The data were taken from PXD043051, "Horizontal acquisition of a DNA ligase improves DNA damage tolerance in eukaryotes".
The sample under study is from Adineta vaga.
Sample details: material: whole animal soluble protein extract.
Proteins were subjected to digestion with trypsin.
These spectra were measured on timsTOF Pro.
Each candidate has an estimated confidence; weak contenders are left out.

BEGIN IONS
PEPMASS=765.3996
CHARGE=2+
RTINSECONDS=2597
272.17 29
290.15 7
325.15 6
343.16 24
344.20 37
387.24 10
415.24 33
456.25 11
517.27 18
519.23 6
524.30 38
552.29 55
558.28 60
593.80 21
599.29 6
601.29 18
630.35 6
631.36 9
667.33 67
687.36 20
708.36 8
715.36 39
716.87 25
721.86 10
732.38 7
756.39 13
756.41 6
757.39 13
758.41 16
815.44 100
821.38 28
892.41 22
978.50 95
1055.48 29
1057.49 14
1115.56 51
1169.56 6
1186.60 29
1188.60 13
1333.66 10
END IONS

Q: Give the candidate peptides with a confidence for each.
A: PVFAHYGQINIDR [very strong, 99%]

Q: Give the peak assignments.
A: 290.15 is y2; 517.27 is y4; 630.35 is y5; 758.41 is y6; 815.44 is y7; 978.50 is y8; 1115.56 is y9; 558.28 is y9(2+); 1186.60 is y10; 593.80 is y10(2+); 1333.66 is y11; 667.33 is y11(2+); 716.87 is y12(2+); 344.20 is b3; 415.24 is b4; 552.29 is b5; 715.36 is b6; 1169.56 is y10-17; 708.36 is y12-17(2+); 387.24 is a4; 524.30 is a5; 687.36 is a6; 756.39 is p-18(2+); 343.16 is internal-NID; 456.25 is internal-INID; 519.23 is internal-FAHY

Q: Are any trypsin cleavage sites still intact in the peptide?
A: Missed sites: 0.

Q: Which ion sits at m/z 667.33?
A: What appears at m/z 667.33 is y11(2+), namely the last 11 residues (FAHYGQINIDR), charge 2+.

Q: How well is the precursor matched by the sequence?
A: The calculated m/z comes out at 765.3966, for an error of +3.9 ppm.